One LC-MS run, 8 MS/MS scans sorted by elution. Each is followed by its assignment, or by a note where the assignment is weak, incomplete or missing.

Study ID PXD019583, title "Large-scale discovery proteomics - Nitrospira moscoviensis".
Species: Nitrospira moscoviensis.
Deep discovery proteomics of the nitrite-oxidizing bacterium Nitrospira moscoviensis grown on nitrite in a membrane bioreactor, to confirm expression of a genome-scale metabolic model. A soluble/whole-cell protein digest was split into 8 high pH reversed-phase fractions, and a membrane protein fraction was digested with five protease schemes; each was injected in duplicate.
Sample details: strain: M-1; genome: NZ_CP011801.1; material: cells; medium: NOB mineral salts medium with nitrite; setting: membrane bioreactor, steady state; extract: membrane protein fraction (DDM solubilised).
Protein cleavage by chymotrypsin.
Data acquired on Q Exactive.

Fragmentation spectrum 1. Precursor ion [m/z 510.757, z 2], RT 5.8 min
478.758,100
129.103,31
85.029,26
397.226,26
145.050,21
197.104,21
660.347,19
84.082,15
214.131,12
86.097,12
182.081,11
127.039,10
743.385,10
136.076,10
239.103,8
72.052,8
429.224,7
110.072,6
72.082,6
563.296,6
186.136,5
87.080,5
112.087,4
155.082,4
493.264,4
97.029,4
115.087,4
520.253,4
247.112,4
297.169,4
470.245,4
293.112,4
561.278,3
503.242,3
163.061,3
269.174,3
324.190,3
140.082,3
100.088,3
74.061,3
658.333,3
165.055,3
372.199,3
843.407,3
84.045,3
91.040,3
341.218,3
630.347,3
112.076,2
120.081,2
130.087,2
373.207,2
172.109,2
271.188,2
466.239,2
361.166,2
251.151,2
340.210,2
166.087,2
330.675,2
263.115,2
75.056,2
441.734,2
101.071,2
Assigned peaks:
- R-NH3 immonium, 112.087
- Y immonium, 136.076
- y1, 182.081
- a2, 186.136
- b2-NH3, 197.104
- b2, 214.131
- y2, 239.103
- b3-CH4SO, 297.169
- y6^2, 330.675
- b3, 361.166
- y4, 466.239
- parent-CH4SO^2, 478.758
- y5, 563.296
- y6, 660.347
- y7-CH4SO, 743.385
Sequence: GRM(ox)PPRAGY
Assignment confidence: high, 95%
Next best: -
Intensity explained: 44%; Bond coverage: 6 of 8

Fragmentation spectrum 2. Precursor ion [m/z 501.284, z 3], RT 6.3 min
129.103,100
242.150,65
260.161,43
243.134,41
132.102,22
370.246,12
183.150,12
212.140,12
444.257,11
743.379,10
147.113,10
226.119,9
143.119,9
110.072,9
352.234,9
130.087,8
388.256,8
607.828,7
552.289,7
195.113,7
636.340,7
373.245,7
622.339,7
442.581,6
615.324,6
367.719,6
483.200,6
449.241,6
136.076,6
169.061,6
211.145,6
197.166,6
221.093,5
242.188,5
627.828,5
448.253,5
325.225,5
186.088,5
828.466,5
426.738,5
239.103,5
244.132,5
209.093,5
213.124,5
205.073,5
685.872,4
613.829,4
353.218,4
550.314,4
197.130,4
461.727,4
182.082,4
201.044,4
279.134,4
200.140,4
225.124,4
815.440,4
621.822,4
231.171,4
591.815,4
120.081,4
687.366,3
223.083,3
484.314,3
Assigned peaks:
- y1, 132.102
- b2-H2O, 226.119
- y2, 231.171
- b2, 244.132
- b10-H2O^2, 591.815
- b11-NH3^2, 627.828
- b11^2, 636.340
- b12^2, 685.872
- y12^2, 687.366
Sequence: KDKDENVRKSAVL
Assignment confidence: high, 85%
Next best: something unlisted - very low, 15%
Intensity explained: 10%; Bond coverage: 4 of 12

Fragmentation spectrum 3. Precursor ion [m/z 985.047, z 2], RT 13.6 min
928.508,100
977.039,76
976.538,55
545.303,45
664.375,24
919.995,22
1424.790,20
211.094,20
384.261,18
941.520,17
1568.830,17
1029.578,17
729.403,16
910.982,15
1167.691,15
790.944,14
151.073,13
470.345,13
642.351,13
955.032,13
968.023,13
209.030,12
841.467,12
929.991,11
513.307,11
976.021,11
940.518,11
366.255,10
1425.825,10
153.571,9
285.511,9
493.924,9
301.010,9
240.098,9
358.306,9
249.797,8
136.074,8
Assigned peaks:
- b4-H2O, 366.255
- b4, 384.261
- b5, 513.307
- y4, 545.303
- b6, 642.351
- y11^2, 664.375
- b14^2, 790.944
- b16-NH3^2, 910.982
- b9, 940.518
- parent-H2O^2, 976.021
- parent-NH3^2, 976.538
- parent-NH3^2 iso1, 977.039
- y8, 1029.578
- b11, 1167.691
- b13, 1424.790
- y13-NH3, 1568.830
Sequence: AAKLEEAARVKQEREQL
Assignment confidence: high, 90%
Next best: -
Intensity explained: 52%; Bond coverage: 7 of 16

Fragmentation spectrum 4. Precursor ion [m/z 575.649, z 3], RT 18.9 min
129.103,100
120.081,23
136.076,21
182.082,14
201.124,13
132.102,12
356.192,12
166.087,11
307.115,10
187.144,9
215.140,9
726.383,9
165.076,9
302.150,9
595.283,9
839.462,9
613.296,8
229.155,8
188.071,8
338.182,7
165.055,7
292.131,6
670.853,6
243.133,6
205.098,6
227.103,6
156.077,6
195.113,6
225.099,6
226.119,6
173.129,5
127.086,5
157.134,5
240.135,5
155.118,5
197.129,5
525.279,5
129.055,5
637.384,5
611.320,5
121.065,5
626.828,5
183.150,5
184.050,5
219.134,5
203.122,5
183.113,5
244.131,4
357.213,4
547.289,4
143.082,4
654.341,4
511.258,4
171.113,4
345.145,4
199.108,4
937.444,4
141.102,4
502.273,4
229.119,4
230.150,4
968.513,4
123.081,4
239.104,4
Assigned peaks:
- y1, 132.102
- b4-NH3^2, 199.108
- y2-H2O, 201.124
- y2, 219.134
- b2-H2O, 226.119
- b2-NH3, 227.103
- b2, 244.131
- y3-H2O, 338.182
- y3, 356.192
- b3, 357.213
- b5-NH3, 511.258
- y5-H2O, 595.283
- b6-H2O, 611.320
- y5, 613.296
- y6, 726.383
- y7, 839.462
- y8, 968.513
Sequence: KDIGNTKELIEQHSL
Assignment confidence: very high, 99%
Next best: -
Intensity explained: 23%; Bond coverage: 9 of 14

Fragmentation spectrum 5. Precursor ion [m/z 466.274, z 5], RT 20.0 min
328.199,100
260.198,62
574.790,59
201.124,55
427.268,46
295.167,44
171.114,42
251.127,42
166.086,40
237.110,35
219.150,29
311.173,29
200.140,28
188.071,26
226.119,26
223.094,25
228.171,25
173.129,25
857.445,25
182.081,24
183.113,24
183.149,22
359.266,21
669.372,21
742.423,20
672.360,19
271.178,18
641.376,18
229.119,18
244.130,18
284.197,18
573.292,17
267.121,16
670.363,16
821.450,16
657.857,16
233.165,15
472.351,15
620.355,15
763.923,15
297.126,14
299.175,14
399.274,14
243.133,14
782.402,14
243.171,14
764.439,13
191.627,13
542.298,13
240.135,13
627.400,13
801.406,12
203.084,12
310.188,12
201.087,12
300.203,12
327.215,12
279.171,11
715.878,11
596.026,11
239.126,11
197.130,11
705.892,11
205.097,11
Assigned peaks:
- b2-NH3, 183.113
- b2, 200.140
- internal GSV-H2O, 226.119
- y2-NH3, 243.171
- internal GSV, 244.130
- y2, 260.198
- b3, 271.178
- internal AAGV, 299.175
- a4, 300.203
- b4-H2O, 310.188
- b4-NH3, 311.173
- b4, 328.199
- y3, 359.266
- a5, 399.274
- b5, 427.268
- y4, 472.351
- b6, 542.298
- y16^3, 596.026
- b15^2, 742.423
Sequence: KAAGVDGSVRVKDLSEDKIVKL
Assignment confidence: high, 90%
Next best: -
Intensity explained: 34%; Bond coverage: 9 of 21

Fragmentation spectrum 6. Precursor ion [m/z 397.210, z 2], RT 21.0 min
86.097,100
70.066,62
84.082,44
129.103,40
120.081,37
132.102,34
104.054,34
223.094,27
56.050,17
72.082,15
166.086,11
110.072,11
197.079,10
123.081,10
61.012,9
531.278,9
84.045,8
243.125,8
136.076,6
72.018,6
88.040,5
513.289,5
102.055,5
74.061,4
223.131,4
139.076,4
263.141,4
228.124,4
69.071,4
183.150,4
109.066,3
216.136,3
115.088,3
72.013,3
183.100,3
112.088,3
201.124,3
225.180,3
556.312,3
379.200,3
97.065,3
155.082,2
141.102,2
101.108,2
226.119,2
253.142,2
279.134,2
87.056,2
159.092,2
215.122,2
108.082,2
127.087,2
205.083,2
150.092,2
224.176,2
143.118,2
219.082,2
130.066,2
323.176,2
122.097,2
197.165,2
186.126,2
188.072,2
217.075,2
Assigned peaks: -
Sequence: no confident match

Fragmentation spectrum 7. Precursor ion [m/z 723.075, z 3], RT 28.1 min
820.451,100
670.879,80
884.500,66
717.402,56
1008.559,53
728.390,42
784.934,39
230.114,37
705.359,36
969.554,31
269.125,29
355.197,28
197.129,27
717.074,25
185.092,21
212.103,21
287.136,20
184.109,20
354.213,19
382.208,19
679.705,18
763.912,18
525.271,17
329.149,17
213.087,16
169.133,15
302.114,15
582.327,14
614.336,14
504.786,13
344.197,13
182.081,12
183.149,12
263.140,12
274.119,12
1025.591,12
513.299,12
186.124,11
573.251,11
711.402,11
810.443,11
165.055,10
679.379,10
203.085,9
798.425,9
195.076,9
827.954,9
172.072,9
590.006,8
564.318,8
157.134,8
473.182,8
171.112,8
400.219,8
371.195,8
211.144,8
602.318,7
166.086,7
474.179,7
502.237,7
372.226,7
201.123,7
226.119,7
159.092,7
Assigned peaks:
- internal GI, 171.112
- internal IP-CO, 183.149
- internal AM, 203.085
- internal IP, 211.144
- b2-H2O, 212.103
- b2-NH3, 213.087
- b2, 230.114
- b3-H2O, 269.125
- b3, 287.136
- internal AIDA, 371.195
- a4, 372.226
- b4-H2O, 382.208
- b4, 400.219
- y9-NH3^2, 504.786
- y9^2, 513.299
- b6-NH3, 582.327
- y12^2, 670.879
- parent-H2O^3, 717.074
- parent-NH3^3, 717.402
- y13^2, 728.390
- y14^2, 784.934
- y7-NH3, 798.425
- b8-NH3, 810.443
- y15^2, 820.451
- y16^2, 884.500
- y18^2, 969.554
- y9-NH3, 1008.559
- y9, 1025.591
Sequence: QTGIKAIDAMIPIGRGQREL
Assignment confidence: high, 90%
Next best: -
Intensity explained: 62%; Bond coverage: 8 of 19

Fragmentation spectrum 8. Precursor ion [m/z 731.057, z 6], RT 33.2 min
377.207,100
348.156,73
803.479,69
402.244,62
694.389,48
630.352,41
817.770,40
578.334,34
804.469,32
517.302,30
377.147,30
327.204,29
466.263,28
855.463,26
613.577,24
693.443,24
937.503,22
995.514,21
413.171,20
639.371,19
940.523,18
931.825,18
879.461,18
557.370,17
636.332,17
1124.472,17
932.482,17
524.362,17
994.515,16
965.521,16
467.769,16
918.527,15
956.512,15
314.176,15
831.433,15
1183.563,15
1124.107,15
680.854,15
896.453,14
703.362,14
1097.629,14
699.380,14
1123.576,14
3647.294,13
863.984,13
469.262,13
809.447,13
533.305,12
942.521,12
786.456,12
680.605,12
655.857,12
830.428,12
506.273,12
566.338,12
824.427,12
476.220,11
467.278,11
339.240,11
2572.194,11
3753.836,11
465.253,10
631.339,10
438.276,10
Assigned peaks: -
Sequence: unassigned